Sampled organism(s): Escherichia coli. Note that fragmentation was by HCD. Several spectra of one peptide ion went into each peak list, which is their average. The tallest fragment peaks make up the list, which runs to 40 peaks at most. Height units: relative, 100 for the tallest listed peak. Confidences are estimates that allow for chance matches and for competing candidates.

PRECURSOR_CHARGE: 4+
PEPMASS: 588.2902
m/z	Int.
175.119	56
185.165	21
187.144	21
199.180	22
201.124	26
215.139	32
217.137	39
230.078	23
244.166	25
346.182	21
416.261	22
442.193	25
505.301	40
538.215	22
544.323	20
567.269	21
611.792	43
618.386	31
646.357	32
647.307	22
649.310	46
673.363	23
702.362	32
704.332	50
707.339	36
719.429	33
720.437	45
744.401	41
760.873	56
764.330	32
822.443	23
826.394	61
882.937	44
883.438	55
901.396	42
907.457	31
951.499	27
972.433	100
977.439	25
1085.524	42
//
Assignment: VGSDNLLMINAHIAHDCTVGNR, firm, 99%
Formula: C97H160N32O32S2
Bonds covered: 13 of 21
Species: Escherichia coli
Interpreted peaks: {"y1": 175.119, "int TV": 201.124, "int DN": 230.078, "y3": 346.182, "y8-H2O++": 442.193, "y11++": 611.792, "y12++": 647.307, "y6": 649.310, "y13++": 704.332, "y14++": 760.873, "y7": 764.330, "y15++": 826.394, "y16++": 882.937, "y16++ 13C": 883.438, "y8": 901.396, "y9": 972.433, "y10": 1085.524}